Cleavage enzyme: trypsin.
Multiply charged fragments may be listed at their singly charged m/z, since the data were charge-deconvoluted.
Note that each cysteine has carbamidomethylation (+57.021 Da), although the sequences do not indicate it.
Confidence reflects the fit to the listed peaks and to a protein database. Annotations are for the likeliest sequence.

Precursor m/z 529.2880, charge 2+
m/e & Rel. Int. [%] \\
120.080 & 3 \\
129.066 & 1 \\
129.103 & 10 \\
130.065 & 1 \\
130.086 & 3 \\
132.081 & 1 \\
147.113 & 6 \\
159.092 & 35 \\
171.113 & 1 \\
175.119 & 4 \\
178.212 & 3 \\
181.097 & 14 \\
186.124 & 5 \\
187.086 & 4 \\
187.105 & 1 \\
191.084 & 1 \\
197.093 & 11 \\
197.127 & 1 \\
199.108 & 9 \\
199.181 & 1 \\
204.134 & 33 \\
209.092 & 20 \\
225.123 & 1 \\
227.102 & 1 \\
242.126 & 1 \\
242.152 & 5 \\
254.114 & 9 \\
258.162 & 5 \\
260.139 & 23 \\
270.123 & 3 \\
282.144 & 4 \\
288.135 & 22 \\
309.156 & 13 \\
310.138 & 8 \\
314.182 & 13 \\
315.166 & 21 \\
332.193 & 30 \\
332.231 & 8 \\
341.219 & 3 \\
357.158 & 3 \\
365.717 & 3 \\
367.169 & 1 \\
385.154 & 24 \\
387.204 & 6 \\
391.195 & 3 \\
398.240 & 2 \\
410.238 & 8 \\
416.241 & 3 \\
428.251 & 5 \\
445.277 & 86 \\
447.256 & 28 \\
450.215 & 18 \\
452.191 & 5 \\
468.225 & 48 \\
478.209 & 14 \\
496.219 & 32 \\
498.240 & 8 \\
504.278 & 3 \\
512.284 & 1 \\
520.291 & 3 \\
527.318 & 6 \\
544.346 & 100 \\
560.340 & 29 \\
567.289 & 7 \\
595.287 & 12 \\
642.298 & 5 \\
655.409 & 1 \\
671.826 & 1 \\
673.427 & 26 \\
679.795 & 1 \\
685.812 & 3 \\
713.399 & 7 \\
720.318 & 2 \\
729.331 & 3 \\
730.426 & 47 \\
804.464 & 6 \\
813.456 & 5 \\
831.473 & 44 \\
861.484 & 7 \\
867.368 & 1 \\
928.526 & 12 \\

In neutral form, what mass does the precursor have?
It is 1056.561 Da, since (m/z − 1.00728) × 2 gives that value.

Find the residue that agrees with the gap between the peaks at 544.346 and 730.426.
The gap comes to 186.080. The residue that fits is tryptophan (W), residue mass 186.079.

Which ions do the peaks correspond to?
y1+ +K at 147.113, y2+ +G at 204.134, y3+ +Q at 332.193, y4+ +L at 445.277, y5+ +V at 544.346, y6+ +W at 730.426, y6++ at 365.717, y7+ +T at 831.473, y7++ at 416.241, y8+ +P at 928.526, b2+ +EP at 227.102, y1-H2O+ at 129.103, y1-NH3+ at 130.086, y2-H2O+ at 186.124, y2-NH3+ at 187.105, y3-H2O+ at 314.182, y3-NH3+ at 315.166, y4-NH3+ at 428.251, y5-NH3+ at 527.318, y6-NH3+ at 713.399, y7-H2O+ at 813.456, b2-H2O+ at 209.092, b3-H2O+ at 310.138, b4-H2O+ at 496.219, b5-H2O+ at 595.287, a2+ at 199.108, LQ internal at 242.152, TW-CO internal at 260.139, TW-H2O internal at 270.123, TW internal at 288.135, VLQ internal at 341.219, TWV internal at 387.204, VLQG internal at 398.240, immonium W at 159.092

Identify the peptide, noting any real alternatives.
{"EPTWVLQGK": 0.99}

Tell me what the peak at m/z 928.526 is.
The peak at m/z 928.526 is assigned to y8+, which represents the last 8 residues (PTWVLQGK), charge 1+.